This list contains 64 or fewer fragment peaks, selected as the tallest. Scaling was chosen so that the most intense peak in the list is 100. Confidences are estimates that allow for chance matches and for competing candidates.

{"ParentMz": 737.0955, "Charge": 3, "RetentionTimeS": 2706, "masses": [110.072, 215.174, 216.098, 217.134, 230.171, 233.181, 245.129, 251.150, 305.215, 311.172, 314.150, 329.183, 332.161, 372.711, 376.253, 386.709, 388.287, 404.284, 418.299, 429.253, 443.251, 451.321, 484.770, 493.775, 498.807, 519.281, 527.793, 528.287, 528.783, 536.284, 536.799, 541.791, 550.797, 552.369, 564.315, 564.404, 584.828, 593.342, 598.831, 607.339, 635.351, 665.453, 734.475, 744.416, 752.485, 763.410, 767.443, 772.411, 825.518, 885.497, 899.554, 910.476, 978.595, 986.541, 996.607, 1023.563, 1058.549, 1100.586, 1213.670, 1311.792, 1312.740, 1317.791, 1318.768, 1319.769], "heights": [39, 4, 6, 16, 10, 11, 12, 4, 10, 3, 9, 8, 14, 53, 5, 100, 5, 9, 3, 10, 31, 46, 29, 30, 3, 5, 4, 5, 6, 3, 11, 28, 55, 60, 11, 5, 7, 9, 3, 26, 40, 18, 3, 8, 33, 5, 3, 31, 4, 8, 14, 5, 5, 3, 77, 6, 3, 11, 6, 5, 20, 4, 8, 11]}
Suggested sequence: [TMTpro]-VC[Carbamidomethyl]AHITNIPFSITK[TMTpro] - confident, 99%
Modified residues: a TMTpro tag on the N-terminus, carbamidomethylation on C2 and a TMTpro tag on K14
Chemical formula: C88[13C]14H167N21[15N]4O26S
Source protein: RNA-binding protein 12 (RBM12, Q9NTZ6)
Residues: 544-557
Protein's organism: Homo sapiens
Measured neutral mass: 2208.265 Da
Order not fixed by the main ion series: none
Interpreted peaks: 110.072: imm H | 216.098: internal TN | 217.134: internal PF-CO | 245.129: internal PF | 251.150: internal HI | 305.215: cleaved tag | 311.172: internal ITN-H2O | 314.150: internal PFS-H2O | 329.183: internal ITN | 332.161: internal PFS | 386.709: b4++ | 404.284: b1 | 443.251: b5++ | 451.321: y1 | 484.770: b6-H2O++ | 493.775: b6++ | 498.807: y6++ | 541.791: b7-H2O++ | 550.797: b7++ | 552.369: y2 | 564.315: b2 | 598.831: b8-NH3++ | 607.339: b8++ | 635.351: b3 | 665.453: y3 | 734.475: y4-H2O | 744.416: a4 | 752.485: y4 | 772.411: b4 | 885.497: b5 | 899.554: y5 | 978.595: y6-H2O | 986.541: b6 | 996.607: y6 | 1100.586: b7 | 1213.670: b8

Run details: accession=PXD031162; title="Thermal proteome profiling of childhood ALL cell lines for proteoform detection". Sample: Homo sapiens. The proteins underwent trypsin digestion. Instrument = Q Exactive HF; fragmentation = HCD.